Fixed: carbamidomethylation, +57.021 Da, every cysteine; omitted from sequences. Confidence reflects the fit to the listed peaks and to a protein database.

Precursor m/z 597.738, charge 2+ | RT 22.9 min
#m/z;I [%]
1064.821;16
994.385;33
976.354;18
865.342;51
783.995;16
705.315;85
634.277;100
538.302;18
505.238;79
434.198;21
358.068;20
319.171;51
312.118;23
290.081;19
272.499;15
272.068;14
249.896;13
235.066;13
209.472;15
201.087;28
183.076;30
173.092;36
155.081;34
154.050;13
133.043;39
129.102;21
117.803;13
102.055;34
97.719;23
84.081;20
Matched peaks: [(319.171, "y3+ +SGR"), (434.198, "y4+ +D"), (505.238, "y5+ +A"), (634.277, "y6+ +E"), (705.315, "y7+ +A"), (865.342, "y8+ +C"), (994.385, "y9+ +E"), (201.087, "b2+ +EA"), (183.076, "b2-H2O+"), (312.118, "b3-H2O+"), (102.055, "a1+"), (173.092, "a2+"), (272.068, "int. EC-H2O"), (290.081, "int. EC"), (133.043, "C(cam) immonium")]
Match: EAECAEADSGR, probability 0.99
Molecular formula: C44H71N15O22S | Calculated mass: 1193.4619 Da | Matched intensity: 71% | Bond coverage: 7 of 10 | Measured neutral mass: 1193.461 Da | Residues whose order the peaks leave open: E1-A2, S9-R11

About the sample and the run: The study's record names Homo sapiens and Mus musculus. The digestion used trypsin. Instrument = Q Exactive.